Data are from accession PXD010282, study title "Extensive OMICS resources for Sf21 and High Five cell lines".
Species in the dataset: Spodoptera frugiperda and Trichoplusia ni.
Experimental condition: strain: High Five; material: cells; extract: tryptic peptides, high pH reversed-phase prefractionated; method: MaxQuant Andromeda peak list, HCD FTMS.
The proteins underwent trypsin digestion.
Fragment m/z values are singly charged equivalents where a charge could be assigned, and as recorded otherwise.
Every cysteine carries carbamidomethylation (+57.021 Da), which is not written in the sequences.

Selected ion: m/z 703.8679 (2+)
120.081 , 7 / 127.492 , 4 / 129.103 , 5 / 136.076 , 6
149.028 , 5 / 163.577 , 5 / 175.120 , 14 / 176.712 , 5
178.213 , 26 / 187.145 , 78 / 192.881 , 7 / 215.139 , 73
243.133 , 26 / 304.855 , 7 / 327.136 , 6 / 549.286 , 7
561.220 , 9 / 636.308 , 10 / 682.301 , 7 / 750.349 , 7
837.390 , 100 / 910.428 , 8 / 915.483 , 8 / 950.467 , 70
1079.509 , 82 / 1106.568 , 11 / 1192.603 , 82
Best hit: TLIELSNSSWTR [85%]; or something else [15%]
Mods: none; Explained intensity: 81%; Bond coverage: 8 of 11; Measured neutral mass: 1405.721 Da
Peak identities:
- 175.120: y_1
- 549.286: y_4
- 636.308: y_5
- 750.349: y_6
- 837.390: y_7
- 950.467: y_8
- 1079.509: y_9
- 1192.603: y_10
- 215.139: b_2
- 187.145: a_2
- 243.133: int(IE)